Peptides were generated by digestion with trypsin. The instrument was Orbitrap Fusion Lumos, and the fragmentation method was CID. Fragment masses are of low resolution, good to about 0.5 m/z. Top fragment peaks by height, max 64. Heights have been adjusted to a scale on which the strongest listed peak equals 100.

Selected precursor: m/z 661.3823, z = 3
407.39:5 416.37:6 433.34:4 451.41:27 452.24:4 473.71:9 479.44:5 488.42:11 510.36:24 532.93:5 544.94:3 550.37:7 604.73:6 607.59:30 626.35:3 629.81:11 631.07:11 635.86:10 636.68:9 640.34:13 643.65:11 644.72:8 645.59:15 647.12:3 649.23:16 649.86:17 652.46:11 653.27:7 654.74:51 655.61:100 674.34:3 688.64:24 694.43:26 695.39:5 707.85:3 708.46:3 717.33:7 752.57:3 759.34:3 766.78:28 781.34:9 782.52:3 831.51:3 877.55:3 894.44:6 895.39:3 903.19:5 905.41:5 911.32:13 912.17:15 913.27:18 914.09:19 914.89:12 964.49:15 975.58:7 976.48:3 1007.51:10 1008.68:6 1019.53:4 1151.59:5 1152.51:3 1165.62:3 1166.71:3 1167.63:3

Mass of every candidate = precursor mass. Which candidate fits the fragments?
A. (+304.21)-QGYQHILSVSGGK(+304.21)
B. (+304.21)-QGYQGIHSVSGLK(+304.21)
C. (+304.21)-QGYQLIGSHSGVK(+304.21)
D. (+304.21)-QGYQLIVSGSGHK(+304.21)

Answer: C
b and y ions matched: 7 for A, 8 for B, 19 for C and 11 for D.

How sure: high
Ion assignments: y1 451.41 | y2 550.37 | y3 607.59 | y4 694.43 | y5 831.51 | y7 975.58 | y7^2 488.42 | y8^2 544.94 | b4 781.34 | b5 894.44 | b6 1007.51 | b7^2 532.93 | b8 1151.59 | b10^2 688.64 | b5-NH3 877.55 | b9-H2O^2 635.86 | b12^2 or y12-H2O^2 766.78 | precursor-H2O^3 655.61 | y1+i 452.24 | y4+i 695.39 | b4+i 782.52 | b5+i 895.39 | y7+i 976.48 | b6+i 1008.68 | b8+i 1152.51